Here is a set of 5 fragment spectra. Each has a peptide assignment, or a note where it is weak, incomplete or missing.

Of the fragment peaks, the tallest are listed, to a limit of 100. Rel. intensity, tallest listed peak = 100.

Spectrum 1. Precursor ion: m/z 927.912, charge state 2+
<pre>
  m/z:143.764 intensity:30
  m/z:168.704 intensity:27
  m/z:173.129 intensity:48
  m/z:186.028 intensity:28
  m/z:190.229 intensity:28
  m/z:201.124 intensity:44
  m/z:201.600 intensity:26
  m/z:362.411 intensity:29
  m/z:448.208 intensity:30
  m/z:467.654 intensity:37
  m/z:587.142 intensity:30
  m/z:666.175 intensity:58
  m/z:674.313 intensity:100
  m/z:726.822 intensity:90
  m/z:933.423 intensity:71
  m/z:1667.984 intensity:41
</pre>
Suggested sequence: SISDPM[Oxidation]FQTGTPETD[Carbamidomethyl]R
How sure: 35%
Alternatives: none
What each peak is:
674.313 → y5
726.822 → y12++
933.423 → y8
173.129 → a2
201.124 → b2
448.208 → y3

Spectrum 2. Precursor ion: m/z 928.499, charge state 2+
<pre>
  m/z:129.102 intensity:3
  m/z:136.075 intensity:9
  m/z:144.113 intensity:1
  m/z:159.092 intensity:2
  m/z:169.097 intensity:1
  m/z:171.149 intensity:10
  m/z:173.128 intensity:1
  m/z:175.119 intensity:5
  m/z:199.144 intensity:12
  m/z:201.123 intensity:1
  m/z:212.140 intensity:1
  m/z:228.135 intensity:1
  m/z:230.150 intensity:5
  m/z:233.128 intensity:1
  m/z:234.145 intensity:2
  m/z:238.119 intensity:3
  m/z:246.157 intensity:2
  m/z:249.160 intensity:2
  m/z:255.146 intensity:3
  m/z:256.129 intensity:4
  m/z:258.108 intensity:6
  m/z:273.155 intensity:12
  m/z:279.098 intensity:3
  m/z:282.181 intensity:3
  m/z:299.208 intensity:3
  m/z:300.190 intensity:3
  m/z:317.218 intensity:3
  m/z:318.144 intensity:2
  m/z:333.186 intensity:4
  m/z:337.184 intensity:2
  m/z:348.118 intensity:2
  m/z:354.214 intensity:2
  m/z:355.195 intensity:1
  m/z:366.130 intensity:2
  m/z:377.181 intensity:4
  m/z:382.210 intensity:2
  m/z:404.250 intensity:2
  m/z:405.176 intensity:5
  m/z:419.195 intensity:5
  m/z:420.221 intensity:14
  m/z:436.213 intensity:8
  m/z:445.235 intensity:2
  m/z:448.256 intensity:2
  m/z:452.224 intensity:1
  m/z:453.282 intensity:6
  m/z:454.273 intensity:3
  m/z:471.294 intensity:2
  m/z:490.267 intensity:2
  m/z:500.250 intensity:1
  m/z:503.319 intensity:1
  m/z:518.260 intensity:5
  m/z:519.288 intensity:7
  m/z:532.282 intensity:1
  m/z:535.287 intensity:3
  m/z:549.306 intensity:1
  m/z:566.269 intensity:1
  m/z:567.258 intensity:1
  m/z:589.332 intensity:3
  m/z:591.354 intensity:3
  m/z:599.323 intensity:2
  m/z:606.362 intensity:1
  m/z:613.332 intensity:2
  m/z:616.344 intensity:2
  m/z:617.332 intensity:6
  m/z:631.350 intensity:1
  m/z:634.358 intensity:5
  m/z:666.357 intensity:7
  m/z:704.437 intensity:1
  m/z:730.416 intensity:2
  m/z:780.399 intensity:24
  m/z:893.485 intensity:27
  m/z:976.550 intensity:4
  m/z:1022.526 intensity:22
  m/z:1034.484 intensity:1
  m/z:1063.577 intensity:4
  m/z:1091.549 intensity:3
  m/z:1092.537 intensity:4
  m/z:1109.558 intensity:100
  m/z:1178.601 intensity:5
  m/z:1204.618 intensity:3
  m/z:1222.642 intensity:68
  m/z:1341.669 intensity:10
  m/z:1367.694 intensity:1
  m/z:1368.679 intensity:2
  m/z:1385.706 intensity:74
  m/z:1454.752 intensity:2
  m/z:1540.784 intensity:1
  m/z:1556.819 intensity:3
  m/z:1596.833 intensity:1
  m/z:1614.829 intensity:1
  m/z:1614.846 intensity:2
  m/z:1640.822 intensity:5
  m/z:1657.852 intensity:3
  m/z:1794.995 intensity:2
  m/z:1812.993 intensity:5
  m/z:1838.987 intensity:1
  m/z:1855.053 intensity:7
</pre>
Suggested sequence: VVTK[Carbamyl]YISEINFVSSAR
How sure: 90%
Alternatives: none
Explained intensity: 74%
Order taken from the database: none
What each peak is:
1109.558 → y10
1385.706 → y12
1222.642 → y11
893.485 → y8
780.399 → y7
1022.526 → y9
420.221 → y4
199.144 → b2
273.155 → int. TK[Carbamyl]
171.149 → a2
136.075 → imm Y
519.288 → y5
666.357 → y6
453.282 → b4-H2O
617.332 → b5-NH3
175.119 → y1
1640.822 → y14-NH3
634.358 → b5
333.186 → y3
1092.537 → y10-NH3
255.146 → int. TK[Carbamyl]-H2O
282.181 → b3-H2O
1657.852 → y14
300.190 → b3
1091.549 → y10-H2O
1556.819 → y13
535.287 → int. VTK[Carbamyl]Y
471.294 → b4
616.344 → b5-H2O
246.157 → y2
730.416 → b6-NH3
1368.679 → y12-NH3
448.256 → int. K[Carbamyl]YI
228.135 → int. IN
606.362 → a5
201.123 → int. VT
1367.694 → y12-H2O
173.128 → int. VT-CO
549.306 → int. TK[Carbamyl]YI

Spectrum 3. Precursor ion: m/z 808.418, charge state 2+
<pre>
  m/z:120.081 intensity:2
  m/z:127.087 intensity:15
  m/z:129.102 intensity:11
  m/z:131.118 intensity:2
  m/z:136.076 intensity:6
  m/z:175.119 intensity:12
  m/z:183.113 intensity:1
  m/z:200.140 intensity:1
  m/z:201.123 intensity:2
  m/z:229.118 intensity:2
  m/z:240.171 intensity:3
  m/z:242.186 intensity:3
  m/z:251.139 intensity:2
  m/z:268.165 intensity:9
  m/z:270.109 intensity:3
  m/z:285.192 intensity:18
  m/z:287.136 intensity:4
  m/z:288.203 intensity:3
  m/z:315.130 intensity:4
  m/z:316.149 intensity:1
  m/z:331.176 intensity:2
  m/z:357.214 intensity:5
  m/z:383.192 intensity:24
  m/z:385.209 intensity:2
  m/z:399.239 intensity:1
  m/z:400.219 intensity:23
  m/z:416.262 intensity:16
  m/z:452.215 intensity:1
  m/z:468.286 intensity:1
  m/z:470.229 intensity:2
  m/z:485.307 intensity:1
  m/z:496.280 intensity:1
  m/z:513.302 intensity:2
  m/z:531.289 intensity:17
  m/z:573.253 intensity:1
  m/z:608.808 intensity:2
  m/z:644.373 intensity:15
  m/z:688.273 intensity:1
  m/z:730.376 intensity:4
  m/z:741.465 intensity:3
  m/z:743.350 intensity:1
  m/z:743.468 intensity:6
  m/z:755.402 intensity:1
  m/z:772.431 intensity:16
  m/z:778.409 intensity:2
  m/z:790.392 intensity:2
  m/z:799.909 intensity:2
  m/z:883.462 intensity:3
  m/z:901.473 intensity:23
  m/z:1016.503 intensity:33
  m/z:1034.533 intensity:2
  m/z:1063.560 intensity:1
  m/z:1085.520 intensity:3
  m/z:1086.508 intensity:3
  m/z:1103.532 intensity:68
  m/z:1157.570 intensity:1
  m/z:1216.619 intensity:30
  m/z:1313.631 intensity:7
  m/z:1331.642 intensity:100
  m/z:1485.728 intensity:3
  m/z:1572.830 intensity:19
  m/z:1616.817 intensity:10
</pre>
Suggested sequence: IK[Carbamyl]DLSDEQIDQLR
How sure: 90%
Alternatives: none
Explained intensity: 79%
Species: Pseudomonas aeruginosa
Order taken from the database: I1-K2
What each peak is:
1331.642 → y11
1103.532 → y9
1016.503 → y8
1216.619 → y10
383.192 → b3-NH3
400.219 → b3
901.473 → y7
285.192 → b2
531.289 → y4
416.262 → y3
772.431 → y6
644.373 → y5
175.119 → y1
268.165 → b2-NH3
1313.631 → y11-H2O
287.136 → int. K[Carbamyl]D
1485.728 → y12-NH3
288.203 → y2
883.462 → y7-H2O
1086.508 → y9-NH3
1085.520 → y9-H2O
201.123 → int. LS
229.118 → int. DL
799.909 → precursor-NH3++
513.302 → b4
608.808 → y10++
399.239 → y3-NH3
755.402 → y6-NH3
183.113 → int. LS-H2O
485.307 → a4
496.280 → b4-NH3
316.149 → int. DLS

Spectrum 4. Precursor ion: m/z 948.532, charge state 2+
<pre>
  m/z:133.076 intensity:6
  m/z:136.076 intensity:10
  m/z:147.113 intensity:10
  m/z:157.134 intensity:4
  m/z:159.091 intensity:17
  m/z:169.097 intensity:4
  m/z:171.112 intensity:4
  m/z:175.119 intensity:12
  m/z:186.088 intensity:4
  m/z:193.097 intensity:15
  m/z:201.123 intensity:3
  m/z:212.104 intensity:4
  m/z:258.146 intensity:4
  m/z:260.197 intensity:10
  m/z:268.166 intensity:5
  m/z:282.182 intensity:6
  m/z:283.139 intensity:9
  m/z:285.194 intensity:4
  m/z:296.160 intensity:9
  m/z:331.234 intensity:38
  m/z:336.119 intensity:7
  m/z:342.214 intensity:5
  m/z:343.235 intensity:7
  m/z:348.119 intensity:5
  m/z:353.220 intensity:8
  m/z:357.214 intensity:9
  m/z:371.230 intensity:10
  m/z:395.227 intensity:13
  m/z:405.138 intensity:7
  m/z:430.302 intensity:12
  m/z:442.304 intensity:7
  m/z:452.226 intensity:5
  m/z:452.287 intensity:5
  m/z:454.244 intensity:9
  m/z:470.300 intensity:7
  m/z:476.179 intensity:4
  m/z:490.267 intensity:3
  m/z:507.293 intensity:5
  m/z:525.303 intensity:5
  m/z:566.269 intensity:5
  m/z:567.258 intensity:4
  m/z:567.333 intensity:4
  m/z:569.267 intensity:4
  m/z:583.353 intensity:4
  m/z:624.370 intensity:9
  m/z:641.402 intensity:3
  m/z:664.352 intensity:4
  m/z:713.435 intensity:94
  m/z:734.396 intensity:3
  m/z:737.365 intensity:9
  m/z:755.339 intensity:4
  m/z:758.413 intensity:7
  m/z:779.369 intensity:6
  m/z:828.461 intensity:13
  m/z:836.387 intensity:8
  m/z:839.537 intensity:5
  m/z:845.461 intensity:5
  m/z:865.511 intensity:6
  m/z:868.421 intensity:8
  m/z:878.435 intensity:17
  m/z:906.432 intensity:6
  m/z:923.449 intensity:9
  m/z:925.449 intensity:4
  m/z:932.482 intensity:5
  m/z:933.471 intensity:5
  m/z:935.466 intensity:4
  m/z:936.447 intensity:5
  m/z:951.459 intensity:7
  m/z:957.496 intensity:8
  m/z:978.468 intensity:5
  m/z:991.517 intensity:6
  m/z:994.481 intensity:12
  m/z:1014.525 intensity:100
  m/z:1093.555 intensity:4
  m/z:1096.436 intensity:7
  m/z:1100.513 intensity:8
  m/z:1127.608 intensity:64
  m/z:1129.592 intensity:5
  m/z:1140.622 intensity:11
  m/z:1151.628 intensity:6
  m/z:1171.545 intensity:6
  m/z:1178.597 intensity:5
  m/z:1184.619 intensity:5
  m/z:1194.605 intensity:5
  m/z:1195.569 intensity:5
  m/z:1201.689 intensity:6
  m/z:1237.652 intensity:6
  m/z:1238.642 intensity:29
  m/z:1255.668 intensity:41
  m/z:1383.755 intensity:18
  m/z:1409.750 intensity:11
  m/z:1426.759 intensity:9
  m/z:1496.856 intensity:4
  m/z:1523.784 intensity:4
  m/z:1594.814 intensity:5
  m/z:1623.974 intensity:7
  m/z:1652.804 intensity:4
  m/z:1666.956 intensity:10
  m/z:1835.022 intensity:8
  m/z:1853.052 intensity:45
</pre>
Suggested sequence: VSLGLK[Carbamyl]QLGEDPWVAIK
How sure: 90%
Alternatives: none
Explained intensity: 54%
Species: Pseudomonas aeruginosa
Order taken from the database: V1-G4, P12-W13
What each peak is:
1014.525 → y9
713.435 → y6
1127.608 → y10
1255.668 → y11
331.234 → y3
1238.642 → y11-NH3
159.091 → imm W
828.461 → y7
430.302 → y4
1409.750 → y12-NH3
260.197 → y2
371.230 → int. SLGL
147.113 → y1
454.244 → int. PWVA
1426.759 → y12
624.370 → b6-NH3
357.214 → b4
957.496 → y8
470.300 → b5
442.304 → a5
1237.652 → y11-H2O
865.511 → b8-NH3
282.182 → b3-H2O
452.287 → b5-H2O
342.214 → int. GLK[Carbamyl]
258.146 → int. SLG
169.097 → b2-H2O
285.194 → int. LK[Carbamyl]
567.333 → int. PWVAI
171.112 → int. LG
201.123 → int. SL
641.402 → b6

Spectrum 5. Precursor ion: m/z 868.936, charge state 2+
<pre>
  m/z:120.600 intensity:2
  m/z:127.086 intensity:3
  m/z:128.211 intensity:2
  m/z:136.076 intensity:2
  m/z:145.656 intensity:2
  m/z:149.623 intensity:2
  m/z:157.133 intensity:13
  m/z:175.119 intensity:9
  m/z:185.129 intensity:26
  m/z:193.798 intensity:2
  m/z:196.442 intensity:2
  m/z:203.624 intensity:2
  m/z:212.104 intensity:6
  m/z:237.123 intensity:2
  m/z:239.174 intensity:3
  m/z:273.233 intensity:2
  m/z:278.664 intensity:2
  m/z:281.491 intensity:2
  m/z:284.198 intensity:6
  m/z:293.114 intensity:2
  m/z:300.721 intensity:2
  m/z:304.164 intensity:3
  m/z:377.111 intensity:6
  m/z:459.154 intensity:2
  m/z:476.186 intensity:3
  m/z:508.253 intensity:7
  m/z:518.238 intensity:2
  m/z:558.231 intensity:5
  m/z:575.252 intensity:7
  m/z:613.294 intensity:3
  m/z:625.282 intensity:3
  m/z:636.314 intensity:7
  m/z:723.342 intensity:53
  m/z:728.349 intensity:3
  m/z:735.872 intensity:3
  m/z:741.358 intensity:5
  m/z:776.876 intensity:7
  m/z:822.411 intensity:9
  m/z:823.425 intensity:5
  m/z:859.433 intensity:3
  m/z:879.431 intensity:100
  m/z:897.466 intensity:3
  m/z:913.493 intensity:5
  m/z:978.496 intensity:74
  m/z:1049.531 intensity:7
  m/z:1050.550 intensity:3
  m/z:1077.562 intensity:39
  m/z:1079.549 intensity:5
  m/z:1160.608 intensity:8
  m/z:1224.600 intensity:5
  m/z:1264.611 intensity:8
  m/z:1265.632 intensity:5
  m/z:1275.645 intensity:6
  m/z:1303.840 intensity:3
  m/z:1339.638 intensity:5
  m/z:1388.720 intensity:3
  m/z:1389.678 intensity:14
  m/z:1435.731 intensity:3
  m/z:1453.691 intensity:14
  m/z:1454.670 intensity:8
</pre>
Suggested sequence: ALVNN[Deamidated]M[Oxidation]VVGVSQGFER
How sure: 90%
Alternatives: ALVN[Deamidated]NM[Oxidation]VVGVSQGFER, 5%
Explained intensity: 75%
Species: Pseudomonas aeruginosa
Order taken from the database: A1-L2, G13-F14
What each peak is, assuming the first:
879.431 → y8
978.496 → y9
723.342 → y6
1077.562 → y10
185.129 → b2
1389.678 → y13-CH4SO
1453.691 → y13
157.133 → a2
175.119 → y1
822.411 → y7
1160.608 → y11-CH4SO
636.314 → y5
776.876 → y14++
508.253 → y4
284.198 → b3
377.111 → int. NN[Deamidated]M[Oxidation]
1224.600 → y11
1339.638 → y12
741.358 → b7-H2O
897.466 → b9-H2O
304.164 → y2

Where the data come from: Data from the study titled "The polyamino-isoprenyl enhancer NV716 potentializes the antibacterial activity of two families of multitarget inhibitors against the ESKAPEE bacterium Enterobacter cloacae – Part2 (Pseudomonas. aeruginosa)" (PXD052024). The biological source of the sample is Pseudomonas aeruginosa BWHPSA046. Protein digestion was performed with trypsin. Mass spectrometer used: Q Exactive Plus. Multiply charged fragments may be listed at their singly charged m/z, since the data were charge-deconvoluted.